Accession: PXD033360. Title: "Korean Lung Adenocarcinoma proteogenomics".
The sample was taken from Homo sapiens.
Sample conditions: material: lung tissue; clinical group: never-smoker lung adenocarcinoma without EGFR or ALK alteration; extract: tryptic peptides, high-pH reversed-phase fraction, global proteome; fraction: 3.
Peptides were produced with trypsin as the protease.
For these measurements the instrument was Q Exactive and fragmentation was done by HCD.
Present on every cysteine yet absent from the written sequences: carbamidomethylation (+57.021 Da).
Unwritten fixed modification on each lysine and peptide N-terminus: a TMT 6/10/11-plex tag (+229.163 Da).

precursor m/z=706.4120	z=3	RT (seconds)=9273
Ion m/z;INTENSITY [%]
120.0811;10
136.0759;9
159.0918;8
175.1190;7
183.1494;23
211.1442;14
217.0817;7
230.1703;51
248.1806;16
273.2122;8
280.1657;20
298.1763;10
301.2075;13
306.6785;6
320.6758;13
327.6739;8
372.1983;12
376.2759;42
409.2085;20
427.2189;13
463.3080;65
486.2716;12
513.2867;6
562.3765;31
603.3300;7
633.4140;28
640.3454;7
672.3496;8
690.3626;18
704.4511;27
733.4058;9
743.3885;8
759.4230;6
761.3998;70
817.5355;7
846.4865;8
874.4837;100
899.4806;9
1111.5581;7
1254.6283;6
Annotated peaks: {"int. LP-CO": 183.1494, "int. LP": 211.1442, "int. SE": 217.0817, "tag ion": 230.1703, "a1": 273.2122, "int. PIS-H2O": 280.1657, "int. PIS": 298.1763, "b1": 301.2075, "y1": 376.2759, "int. PISE": 427.2189, "y2": 463.3080, "y3": 562.3765, "b4": 603.3300, "y4": 633.4140, "b5-H2O": 672.3496, "b5": 690.3626, "y5": 704.4511, "a6": 733.4058, "b6-H2O": 743.3885, "b6": 761.3998, "y6": 817.5355, "a7": 846.4865, "b7": 874.4837}
Top candidate: ASNTSALPISEIAAVSK
Probability correct: 99%
PTMs: only the fixed ones
Elemental formula: C87[13C]8H163N21[15N]2O30
Calculated mass: 2116.2145 Da
Cleavages seen: 11 of 16
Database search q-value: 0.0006
Observed mass: 2116.214 Da
Cleavage: one end was not made by the enzyme